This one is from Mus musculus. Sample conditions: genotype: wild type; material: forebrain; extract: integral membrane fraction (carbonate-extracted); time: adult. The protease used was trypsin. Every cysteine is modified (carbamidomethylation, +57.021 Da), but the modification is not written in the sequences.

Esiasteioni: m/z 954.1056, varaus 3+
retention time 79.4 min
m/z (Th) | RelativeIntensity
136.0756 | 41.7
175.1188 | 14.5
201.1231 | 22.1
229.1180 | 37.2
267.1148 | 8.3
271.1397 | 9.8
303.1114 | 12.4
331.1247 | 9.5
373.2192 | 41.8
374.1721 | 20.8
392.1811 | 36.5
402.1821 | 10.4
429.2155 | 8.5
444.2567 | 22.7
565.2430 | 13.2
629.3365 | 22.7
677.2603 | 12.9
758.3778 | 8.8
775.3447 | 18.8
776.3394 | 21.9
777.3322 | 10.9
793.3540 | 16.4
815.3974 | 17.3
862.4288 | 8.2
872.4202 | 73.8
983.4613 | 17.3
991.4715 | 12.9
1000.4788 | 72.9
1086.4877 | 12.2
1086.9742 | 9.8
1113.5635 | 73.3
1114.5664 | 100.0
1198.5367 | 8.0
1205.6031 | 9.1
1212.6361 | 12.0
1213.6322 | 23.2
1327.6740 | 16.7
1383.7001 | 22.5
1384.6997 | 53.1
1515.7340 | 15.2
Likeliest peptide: SSSSVQLMESSESTNTTIEDEDTKVR
Probability: 60%
Matched peaks: y1 175.12 | b4-H2O 331.12 | y7 862.43 | y8 991.47 | y19++ 1086.49 | y21-NH3++ 1198.54 | y10 1205.60